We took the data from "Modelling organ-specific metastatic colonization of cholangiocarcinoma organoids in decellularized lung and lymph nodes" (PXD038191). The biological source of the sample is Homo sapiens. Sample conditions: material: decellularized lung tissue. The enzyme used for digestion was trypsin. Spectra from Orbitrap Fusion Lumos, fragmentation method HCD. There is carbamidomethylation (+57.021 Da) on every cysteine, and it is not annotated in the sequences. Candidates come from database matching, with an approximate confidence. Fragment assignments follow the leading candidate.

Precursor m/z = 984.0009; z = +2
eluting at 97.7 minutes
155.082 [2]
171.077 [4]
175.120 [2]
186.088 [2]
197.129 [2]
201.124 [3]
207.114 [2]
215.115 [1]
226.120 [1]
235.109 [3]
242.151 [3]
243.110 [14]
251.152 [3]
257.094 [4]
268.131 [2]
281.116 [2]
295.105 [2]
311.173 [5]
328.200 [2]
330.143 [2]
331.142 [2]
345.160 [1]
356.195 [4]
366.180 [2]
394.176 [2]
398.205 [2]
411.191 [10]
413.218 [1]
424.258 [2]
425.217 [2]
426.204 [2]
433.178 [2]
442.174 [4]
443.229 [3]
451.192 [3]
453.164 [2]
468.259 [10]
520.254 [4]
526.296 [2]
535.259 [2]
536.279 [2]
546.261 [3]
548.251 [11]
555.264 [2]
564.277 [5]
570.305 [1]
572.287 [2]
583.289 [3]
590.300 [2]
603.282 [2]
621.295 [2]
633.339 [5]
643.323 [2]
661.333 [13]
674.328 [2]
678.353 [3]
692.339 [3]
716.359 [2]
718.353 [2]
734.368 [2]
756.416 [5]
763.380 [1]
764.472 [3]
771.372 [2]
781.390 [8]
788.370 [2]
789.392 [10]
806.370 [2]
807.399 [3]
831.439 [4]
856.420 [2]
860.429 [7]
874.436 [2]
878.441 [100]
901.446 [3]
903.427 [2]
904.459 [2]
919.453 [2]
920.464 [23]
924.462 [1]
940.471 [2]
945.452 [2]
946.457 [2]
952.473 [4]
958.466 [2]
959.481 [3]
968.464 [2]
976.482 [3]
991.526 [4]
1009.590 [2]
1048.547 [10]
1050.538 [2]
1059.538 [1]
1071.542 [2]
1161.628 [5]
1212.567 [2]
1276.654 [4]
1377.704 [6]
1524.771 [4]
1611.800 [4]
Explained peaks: 468.26 = y4+, 583.29 = y5+ +D, 781.39 = y7+ +PT, 878.44 = y8+ +P, 991.53 = y9+ +L, 1048.55 = y10+ +G, 1161.63 = y11+ +L, 1276.65 = y12+ +D, 1377.70 = y13+ +T, 1524.77 = y14+ +F, 1611.80 = y15+ +S, 243.11 = b3+ +GGQ, 356.20 = b4+ +L, 443.23 = b5+ +S, 590.30 = b6+ +F, 806.37 = b8+ +TD, 919.45 = b9+ +L, 976.48 = b10+ +G, 763.38 = y7-H2O+, 860.43 = y8-H2O+, 425.22 = b5-H2O+, 426.20 = b5-NH3+, 572.29 = b6-H2O+, 674.33 = b7-NH3+, 788.37 = b8-H2O+, 901.45 = b9-H2O+, 958.47 = b10-H2O+, 1071.54 = b11-H2O+, 215.12 = a3+, 328.20 = a4+, 186.09 = internal GQ, 201.12 = internal LS, 207.11 = internal SF-CO, 235.11 = internal SF, 242.15 = internal QL, 251.15 = internal HL, 366.18 = internal DHL, 411.19 = internal PPTD, 451.19 = internal PTDH, 548.25 = internal PPTDH, 564.28 = internal PTDHL, 661.33 = internal PPTDHL, 692.34 = internal PTDHLQ
Putative IDs: {"GGQLSFTDLGLPPTDHLQA": "99%"}
Calculated mass: 1965.9796 Da; Explained intensity: 64%; Observed mass: 1965.987 Da; Termini: one end was not made by the enzyme